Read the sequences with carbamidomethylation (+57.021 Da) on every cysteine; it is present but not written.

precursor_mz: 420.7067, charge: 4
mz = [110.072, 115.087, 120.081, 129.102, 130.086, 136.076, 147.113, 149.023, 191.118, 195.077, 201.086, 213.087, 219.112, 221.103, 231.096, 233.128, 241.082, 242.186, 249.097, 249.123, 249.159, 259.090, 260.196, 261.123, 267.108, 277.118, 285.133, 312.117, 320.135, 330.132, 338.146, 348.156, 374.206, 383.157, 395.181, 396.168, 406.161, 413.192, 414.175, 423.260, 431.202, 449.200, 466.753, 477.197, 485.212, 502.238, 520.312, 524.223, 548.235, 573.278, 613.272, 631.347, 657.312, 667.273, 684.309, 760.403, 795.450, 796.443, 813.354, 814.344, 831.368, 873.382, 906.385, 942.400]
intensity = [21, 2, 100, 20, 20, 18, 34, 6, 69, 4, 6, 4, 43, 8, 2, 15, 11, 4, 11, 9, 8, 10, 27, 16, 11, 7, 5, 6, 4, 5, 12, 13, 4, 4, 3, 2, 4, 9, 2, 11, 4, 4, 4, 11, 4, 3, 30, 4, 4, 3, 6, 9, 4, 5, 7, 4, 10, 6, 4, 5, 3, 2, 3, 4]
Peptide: AFEEAAEHFQPYIK 99%
PTMs: none | Precursor error: -0.8 ppm | Intensity explained: 84% | Measured neutral mass: 1678.798 Da | Residues whose order the peaks leave open: A1-F2, A6-E7, H8-Q10
Fragment assignments: 120.081 (immonium F) | 191.118 (a_2+) | 219.112 (b_2+) | 147.113 (y_1+) | 520.312 (y_4+) | 260.196 (y_2+) | 110.072 (immonium H) | 129.102 (y_1-H2O+) | 130.086 (y_1-NH3+) | 136.076 (immonium Y) | 261.123 (PY internal) | 233.128 (PY-CO internal) | 348.156 (b_3+) | 338.146 (AEH internal) | 477.197 (b_4+) | 423.260 (y_3+) | 267.108 (EH internal) | 241.082 (EE-H2O internal) | 249.097 (EH-H2O internal) | 259.090 (EE internal) | 631.347 (y_5-NH3+) | 249.123 (FE-CO internal) | 413.192 (HFQ internal) | 277.118 (FE internal) | 312.117 (EEA-H2O internal) | 201.086 (EA internal) | 285.133 (HF internal) | 330.132 (EEA internal) | 485.212 (AEHF internal) | 374.206 (PYI internal) | 406.161 (FEE internal) | 466.753 (y_7++) | 449.200 (a_4+) | 242.186 (y_2-H2O+) | 320.135 (AEH-H2O internal) | 548.235 (b_5+) | 396.168 (EHF-H2O internal) | 414.175 (EHF internal) | 231.096 (EE-CO internal)

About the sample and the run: The sample originates from Homo sapiens. The enzyme used for digestion was trypsin. The spectra were recorded with HCD fragmentation.